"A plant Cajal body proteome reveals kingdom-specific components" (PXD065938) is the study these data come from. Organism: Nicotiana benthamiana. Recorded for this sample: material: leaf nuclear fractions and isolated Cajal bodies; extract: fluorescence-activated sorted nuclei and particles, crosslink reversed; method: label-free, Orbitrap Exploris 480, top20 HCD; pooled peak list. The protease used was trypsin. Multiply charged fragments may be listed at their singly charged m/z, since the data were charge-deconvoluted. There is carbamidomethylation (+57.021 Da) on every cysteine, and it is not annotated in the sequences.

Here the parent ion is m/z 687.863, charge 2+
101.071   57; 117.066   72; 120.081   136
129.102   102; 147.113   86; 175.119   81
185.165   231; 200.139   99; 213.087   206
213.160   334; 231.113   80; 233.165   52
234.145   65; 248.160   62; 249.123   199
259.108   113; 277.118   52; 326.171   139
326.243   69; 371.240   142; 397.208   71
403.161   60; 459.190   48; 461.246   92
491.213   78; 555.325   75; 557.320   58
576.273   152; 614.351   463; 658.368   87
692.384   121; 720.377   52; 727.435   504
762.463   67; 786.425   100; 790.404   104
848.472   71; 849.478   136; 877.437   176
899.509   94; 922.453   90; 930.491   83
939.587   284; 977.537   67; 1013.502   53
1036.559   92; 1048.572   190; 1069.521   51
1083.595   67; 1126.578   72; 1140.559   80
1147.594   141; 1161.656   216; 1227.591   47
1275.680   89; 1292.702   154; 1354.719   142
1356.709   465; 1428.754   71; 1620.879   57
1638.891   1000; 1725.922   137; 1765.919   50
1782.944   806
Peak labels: y1 = 175.12, y3 = 371.24, y4 = 557.32, y5 = 658.37, y6 = 786.43, y7 = 899.51, y9 = 1147.59, y9-CH4SO = 1083.60, b4-NH3 = 459.19, a1 = 101.07, a2 = 200.14
Top candidate: QVTM(ox)LQTWPVR
Confidence in the match: high
PTMs: oxidation on M4
Calculated mass: 1373.7126 Da
Cleavages seen: 7 of 10
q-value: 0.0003
Precursor neutral mass: 1373.711 Da
Order not shown by the fragments: Q1-V2, T3-M4, P9-V10